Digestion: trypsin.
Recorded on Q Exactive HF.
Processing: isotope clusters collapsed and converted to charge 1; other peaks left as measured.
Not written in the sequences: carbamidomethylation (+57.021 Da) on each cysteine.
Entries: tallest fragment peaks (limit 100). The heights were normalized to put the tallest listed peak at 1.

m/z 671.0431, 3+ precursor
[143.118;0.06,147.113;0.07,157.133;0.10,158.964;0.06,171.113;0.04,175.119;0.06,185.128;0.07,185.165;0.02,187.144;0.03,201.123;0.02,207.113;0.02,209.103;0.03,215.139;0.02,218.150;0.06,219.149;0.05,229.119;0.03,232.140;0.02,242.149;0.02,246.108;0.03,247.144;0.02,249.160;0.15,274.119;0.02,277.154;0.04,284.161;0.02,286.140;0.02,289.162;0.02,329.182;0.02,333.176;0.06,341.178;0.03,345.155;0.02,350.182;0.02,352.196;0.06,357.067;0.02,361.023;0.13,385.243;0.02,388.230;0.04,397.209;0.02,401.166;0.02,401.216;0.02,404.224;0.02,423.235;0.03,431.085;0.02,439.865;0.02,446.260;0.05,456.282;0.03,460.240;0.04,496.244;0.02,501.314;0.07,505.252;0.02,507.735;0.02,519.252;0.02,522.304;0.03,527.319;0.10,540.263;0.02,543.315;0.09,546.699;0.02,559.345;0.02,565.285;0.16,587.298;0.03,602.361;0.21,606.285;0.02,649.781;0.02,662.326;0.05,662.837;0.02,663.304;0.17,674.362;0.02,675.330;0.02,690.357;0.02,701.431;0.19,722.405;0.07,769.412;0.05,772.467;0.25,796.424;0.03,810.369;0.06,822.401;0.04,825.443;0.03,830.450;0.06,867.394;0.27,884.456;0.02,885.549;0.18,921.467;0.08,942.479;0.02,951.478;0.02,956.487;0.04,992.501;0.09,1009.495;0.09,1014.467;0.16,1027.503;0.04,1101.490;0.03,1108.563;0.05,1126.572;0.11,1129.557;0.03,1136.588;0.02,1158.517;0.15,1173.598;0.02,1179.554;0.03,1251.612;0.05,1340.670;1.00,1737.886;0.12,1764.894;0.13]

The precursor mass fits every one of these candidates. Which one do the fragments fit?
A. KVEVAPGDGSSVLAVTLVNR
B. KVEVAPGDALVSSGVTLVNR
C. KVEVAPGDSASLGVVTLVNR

A

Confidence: 0.99
Ions assigned: y1 175.12 | y2 289.16 | internal LAVT 385.24 | y3 388.23 | internal EVAP 397.21 | b4 456.28 | y4 501.31 | b11-H2O^2 505.25 | b5 527.32 | y5 602.36 | y6 701.43 | y16-H2O^2 769.41 | y7 772.47 | b8 796.42 | y8 885.55 | b11-H2O 1009.50 | b11 1027.50 | b12-H2O 1108.56 | b12 1126.57